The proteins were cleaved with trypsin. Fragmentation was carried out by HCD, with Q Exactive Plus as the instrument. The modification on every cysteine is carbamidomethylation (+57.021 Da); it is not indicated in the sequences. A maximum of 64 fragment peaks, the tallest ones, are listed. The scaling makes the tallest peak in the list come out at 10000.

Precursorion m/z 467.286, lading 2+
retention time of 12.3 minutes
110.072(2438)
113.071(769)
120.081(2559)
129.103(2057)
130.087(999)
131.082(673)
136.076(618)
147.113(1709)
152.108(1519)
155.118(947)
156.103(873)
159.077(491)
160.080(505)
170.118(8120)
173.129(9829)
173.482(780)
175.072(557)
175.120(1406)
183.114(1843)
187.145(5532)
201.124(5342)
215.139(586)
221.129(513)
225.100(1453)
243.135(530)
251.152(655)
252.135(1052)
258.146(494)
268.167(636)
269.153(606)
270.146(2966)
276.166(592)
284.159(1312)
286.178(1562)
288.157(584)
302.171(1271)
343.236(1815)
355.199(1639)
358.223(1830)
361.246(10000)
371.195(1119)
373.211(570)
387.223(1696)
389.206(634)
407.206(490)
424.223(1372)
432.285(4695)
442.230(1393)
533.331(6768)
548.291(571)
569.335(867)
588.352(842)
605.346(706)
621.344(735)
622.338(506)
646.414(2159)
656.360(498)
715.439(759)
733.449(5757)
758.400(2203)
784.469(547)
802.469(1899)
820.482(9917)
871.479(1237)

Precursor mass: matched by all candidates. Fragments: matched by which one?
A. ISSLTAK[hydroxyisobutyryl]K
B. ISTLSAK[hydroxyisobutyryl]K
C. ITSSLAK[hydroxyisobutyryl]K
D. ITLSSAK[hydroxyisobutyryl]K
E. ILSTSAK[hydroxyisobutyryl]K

Option: A; peptide: ISSLTAK[hydroxyisobutyryl]K. b and y ions matched: 9 for A, 7 for B, 7 for C, 5 for D and 4 for E.

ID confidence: probable
What each peak is:
y1: 147.113
y2: 361.246
y3: 432.285
y4: 533.331
y5: 646.414
y6: 733.449
y7: 820.482
b2: 201.124
b3: 288.157
y1-H2O: 129.103
y1-NH3: 130.087
y2-H2O: 343.236
y6-H2O: 715.439
y6-H2O²⁺: 358.223
y7-H2O: 802.469
b2-H2O: 183.114
b3-H2O: 270.146
a2: 173.129
int SS: 175.072
int LT-CO: 187.145
int LT: 215.139
int AK[hydroxyisobutyryl]: 286.178
int SLT: 302.171
int SLTA: 373.211
int TAK[hydroxyisobutyryl]: 387.223
int SSLT: 389.206